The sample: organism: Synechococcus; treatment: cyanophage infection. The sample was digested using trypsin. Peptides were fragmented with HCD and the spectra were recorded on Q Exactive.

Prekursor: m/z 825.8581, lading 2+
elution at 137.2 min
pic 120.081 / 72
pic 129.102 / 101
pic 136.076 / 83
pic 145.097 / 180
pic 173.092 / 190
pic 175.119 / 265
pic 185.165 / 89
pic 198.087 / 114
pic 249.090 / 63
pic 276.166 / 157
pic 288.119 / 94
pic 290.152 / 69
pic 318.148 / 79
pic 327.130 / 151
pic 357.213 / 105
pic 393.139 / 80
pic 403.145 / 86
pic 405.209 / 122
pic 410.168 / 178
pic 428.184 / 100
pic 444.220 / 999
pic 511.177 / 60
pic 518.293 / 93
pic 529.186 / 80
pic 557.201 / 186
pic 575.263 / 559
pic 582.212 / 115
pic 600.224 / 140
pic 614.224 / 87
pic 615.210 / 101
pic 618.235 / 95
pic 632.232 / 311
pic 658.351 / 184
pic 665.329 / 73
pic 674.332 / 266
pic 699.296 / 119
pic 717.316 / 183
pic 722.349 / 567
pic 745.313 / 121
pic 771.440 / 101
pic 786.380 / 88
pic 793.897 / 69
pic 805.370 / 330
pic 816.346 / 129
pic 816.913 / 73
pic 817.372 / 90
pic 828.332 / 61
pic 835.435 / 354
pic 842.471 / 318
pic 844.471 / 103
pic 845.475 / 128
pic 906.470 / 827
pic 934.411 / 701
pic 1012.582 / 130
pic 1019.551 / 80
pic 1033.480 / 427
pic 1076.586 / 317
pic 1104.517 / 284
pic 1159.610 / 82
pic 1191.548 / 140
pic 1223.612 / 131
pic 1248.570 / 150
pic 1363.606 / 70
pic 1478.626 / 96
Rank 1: TADDGSAVEMVMPGDR
Certainty: almost certain
Formula: C65H107N19O27S2 | Explained intensity: 44% | Bonds covered: 12 of 15 | Precursor neutral mass: 1649.702 Da
Ions assigned: y1 (175.119), y4 (444.220), y5 (575.263), y6 (674.332), y7 (805.370), y8 (934.411), y9 (1033.480), y10 (1104.517), y11 (1191.548), y12 (1248.570), y13 (1363.606), y14 (1478.626), b2 (173.092), b3 (288.119), b4 (403.145), b7 (618.235), b6-H2O (529.186), b7-H2O (600.224), b8-H2O (699.296), b9-H2O (828.332), a2 (145.097)